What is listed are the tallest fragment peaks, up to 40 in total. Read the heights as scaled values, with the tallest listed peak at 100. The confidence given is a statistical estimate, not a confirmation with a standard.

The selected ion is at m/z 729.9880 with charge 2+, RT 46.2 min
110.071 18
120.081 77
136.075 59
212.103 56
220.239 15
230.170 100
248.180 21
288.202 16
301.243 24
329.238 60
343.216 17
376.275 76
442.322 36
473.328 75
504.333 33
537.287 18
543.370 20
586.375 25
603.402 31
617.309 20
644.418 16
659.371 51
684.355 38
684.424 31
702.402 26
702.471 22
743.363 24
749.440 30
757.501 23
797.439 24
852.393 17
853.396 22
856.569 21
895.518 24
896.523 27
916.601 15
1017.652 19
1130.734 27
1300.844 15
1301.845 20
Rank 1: (+229.16)-VLTTLVVQK(+229.16) (high, 99%)
Error: +1.9 ppm
Matched intensity: 42%
Cleavages seen: 8 of 8
Measured neutral mass: 1457.961 Da
Residues whose order the peaks leave open: none
Assignments:
- whole tag, 230.170
- a1, 301.243
- b1, 329.238
- y1, 376.275
- b2, 442.322
- y2, 504.333
- b3, 543.370
- y3-NH3, 586.375
- y3, 603.402
- b4, 644.418
- y4, 702.471
- b5, 757.501
- b6, 856.569
- y6, 916.601
- y7, 1017.652
- y8, 1130.734

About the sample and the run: Organism of origin: Oceanidesulfovibrio marinus. Conditions of this sample: run type: fraction series; strain: CS1; material: cells. The proteins were cleaved with trypsin. Note that the data were acquired on Q Exactive Plus with HCD fragmentation.